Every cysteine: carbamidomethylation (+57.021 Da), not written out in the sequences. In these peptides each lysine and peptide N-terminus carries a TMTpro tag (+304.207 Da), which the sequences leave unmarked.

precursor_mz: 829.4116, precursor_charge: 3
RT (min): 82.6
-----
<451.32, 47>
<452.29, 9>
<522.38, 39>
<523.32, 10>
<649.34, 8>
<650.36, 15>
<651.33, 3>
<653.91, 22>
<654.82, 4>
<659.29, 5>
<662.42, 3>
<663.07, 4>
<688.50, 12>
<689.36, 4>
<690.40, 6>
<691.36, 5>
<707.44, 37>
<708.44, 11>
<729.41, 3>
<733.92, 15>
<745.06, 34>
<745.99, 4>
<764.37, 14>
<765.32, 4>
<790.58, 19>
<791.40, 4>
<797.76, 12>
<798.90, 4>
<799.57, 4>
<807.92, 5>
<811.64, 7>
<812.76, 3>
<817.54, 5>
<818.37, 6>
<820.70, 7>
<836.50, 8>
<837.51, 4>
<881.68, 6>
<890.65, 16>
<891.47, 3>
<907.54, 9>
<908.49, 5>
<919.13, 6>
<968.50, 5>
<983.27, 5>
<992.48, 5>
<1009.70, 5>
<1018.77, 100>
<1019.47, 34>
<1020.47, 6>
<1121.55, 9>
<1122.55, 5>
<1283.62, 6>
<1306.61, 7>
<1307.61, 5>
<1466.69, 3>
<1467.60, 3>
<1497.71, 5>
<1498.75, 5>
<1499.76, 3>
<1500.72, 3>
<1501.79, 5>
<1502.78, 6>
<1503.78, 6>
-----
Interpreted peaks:
ion	m/z
y1 +K	451.32
y2 +A	522.38
y3 +Q	650.36
y4 +G	707.44
y5 +E	836.50
y6 +A	907.54
b3 +NTE	649.34
b4 +D	764.37
b6 +PM	992.48
b7 +E	1121.55
b9 +NA	1306.61
b9++	653.91
b10 +C	1466.69
b10++	733.92
b11++ +L	790.58
b13++ +AE	890.65
b16++ +GQA	1018.77
y4-NH3	690.40
y1 isotope	452.29
y2 isotope	523.32
y3 isotope	651.33
y4 isotope	708.44
b4 isotope	765.32
y5 isotope	837.51
y6 isotope	908.49
b7 isotope	1122.55
b9 isotope	1307.61
b10 isotope	1467.60
Top hit: NTEDPMENACLAEGQAK - 0.99
Modifications: only the fixed ones
Elemental formula: C90[13C]14H170N24[15N]4O37S2
Calculated mass: 2485.2074 Da
Cleavages seen: 12 of 16
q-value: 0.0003
From protein: Tectonin beta-propeller repeat-containing protein 1 (Tecpr1, Q3ZBA0)
Taxon: Rattus norvegicus
Observed mass: 2485.213 Da
Order not fixed by the main ion series: N1-E3, P5-M6, N8-A9

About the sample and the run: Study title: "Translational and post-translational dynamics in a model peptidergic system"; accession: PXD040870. The sample is from Rattus norvegicus. The protease used was trypsin. Run on Orbitrap Fusion Lumos, fragmented with CID. Fragment masses are of low resolution, good to about 0.5 m/z.